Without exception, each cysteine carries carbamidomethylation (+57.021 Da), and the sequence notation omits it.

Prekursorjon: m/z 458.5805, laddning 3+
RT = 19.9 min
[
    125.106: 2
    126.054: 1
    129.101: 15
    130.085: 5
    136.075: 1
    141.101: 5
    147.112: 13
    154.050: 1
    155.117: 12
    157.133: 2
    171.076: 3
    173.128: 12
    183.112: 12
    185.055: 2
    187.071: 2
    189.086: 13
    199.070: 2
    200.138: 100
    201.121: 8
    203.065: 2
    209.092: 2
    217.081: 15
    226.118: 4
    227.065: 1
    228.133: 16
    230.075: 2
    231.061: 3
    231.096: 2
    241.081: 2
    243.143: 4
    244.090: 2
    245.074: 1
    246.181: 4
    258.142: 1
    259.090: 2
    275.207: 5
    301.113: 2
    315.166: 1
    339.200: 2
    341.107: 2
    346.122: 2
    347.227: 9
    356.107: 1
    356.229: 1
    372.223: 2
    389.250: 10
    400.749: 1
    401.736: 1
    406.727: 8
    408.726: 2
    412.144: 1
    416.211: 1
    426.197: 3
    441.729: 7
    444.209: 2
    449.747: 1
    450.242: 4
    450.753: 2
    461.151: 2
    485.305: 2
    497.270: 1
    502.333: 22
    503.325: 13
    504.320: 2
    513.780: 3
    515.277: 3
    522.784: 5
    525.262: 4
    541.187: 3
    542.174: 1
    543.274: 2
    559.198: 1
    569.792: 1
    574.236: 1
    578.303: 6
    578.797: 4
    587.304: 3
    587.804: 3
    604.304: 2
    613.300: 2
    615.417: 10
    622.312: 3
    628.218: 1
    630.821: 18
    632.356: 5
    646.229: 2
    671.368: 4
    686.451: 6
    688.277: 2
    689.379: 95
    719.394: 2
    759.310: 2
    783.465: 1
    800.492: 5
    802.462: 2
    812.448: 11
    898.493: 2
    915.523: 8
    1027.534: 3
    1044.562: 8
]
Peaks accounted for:
147.112	y1 +K
275.207	y2 +K
389.250	y3 +N
502.333	y4 +L
615.417	y5 +I
686.451	y6 +A
800.492	y7 +N
400.749	y7^2
915.523	y8 +D
1044.562	y9 +E
522.784	y9^2
587.304	y10^2 +E
630.821	y11^2 +S
201.121	b2 +LS
574.236	b5 +EED
688.277	b6 +N
759.310	b7 +A
129.101	y1-H2O
130.085	y1-NH3
372.223	y3-NH3
485.305	y4-NH3
783.465	y7-NH3
898.493	y8-NH3
449.747	y8-NH3^2
1027.534	y9-NH3
513.780	y9-H2O^2
578.303	y10-H2O^2
578.797	y10-NH3^2
622.312	y11-NH3^2
183.112	b2-H2O
173.128	a2
301.113	int(DNA)
346.122	int(SEE)
356.229	int(LNK)
461.151	int(SEED)
587.804	y10^2 iso1
First choice: LSEEDNAILNKK (very strong, 99%)
Chemical formula: C58H100N16O22
Error: -0.1 ppm
Explained intensity: 33%
Precursor neutral mass: 1372.720 Da
Stretches of unproven order: none

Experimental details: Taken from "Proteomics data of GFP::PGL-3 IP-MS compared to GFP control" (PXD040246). Species of origin: Caenorhabditis elegans. The enzyme used for digestion was trypsin. The instrument in this experiment was Orbitrap Exploris 480; ions were fragmented by HCD.